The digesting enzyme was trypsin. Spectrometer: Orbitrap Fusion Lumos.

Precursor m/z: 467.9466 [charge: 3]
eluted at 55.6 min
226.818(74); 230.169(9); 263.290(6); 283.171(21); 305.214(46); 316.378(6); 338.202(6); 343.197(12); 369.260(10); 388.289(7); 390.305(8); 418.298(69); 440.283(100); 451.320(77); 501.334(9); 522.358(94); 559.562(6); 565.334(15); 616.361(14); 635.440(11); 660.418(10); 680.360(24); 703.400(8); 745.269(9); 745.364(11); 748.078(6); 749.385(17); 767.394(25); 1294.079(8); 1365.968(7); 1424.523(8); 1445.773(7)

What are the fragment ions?
| m/z | ion |
|---|---|
| 451.32 | y1 |
| 522.36 | y2 |
| 635.44 | y3 |
| 418.30 | b1 |
| 565.33 | b2 |
| 680.36 | b3 |
| 767.39 | b4 |
| 501.33 | b2-CH4SO |
| 616.36 | b3-CH4SO |
| 749.39 | b4-H2O |
| 390.31 | a1 |
| 305.21 | tag ion |

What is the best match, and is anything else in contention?
(+304.21)-LM(+15.99)DSIAK(+304.21)
Match probability: 99%
Other candidates: -

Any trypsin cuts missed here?
No, none.

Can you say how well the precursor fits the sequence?
Since the calculated m/z is 467.9471, the error works out to -1.0 ppm.

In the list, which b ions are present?
b1, b2, b3 and b4.